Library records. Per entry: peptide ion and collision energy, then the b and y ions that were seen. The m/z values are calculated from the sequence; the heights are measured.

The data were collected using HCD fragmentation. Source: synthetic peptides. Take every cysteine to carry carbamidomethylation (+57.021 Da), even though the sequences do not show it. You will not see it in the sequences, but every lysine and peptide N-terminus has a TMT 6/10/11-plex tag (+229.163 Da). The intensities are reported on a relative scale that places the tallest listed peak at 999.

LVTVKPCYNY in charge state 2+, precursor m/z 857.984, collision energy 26
296.124, 20 (y2)
343.254, 729 (b1)
442.323, 629 (b2)
459.187, 20 (y3)
500.352, 719 (b5++)
543.370, 310 (b3)
548.878, 30 (b6++)
628.894, 330 (b7++)
642.439, 440 (b4)
710.425, 579 (b8++)
716.271, 739 (y5)
767.447, 999 (b9++)
999.697, 859 (b5)
1073.529, 529 (y6)
1172.597, 200 (y7)
1273.645, 549 (y8)
1372.713, 519 (y9)

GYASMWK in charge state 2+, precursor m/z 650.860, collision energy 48
287.192, 869 (b1)
376.276, 659 (y1)
450.255, 819 (b2)
521.292, 749 (b3)
562.355, 350 (y2)
608.324, 999 (b4)
693.396, 140 (y3)
739.365, 210 (b5)
780.428, 70 (y4)

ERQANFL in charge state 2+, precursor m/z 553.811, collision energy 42
132.102, 261 (y1)
279.170, 386 (y2)
357.708, 170 (b4++)
359.213, 340 (b1)
414.730, 999 (b5++)
488.264, 170 (b6++)
515.314, 534 (b2)
643.372, 68 (b3)
714.410, 159 (b4)
748.410, 182 (y6)
828.453, 386 (b5)

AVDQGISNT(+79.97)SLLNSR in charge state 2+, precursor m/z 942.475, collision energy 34
175.119, 310 (y1)
262.151, 110 (y2)
301.207, 619 (b1)
376.194, 90 (y3)
400.276, 380 (b2)
489.278, 100 (y4)
515.303, 999 (b3)
602.362, 130 (y5)
643.361, 190 (b4)
689.394, 360 (y6)
700.383, 140 (b5)
813.467, 270 (b6)
900.499, 180 (b7)
1014.542, 130 (b8)

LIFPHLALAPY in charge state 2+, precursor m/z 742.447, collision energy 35
279.134, 310 (y2)
343.254, 30 (b1)
350.171, 40 (y3)
419.263, 999 (b5++)
456.338, 90 (b2)
475.805, 430 (b6++)
511.323, 589 (b7++)
567.865, 60 (b8++)
603.407, 420 (b3)
700.460, 60 (b4)
837.518, 70 (b5)
950.602, 20 (b6)
1021.640, 30 (b7)
1134.724, 20 (b8)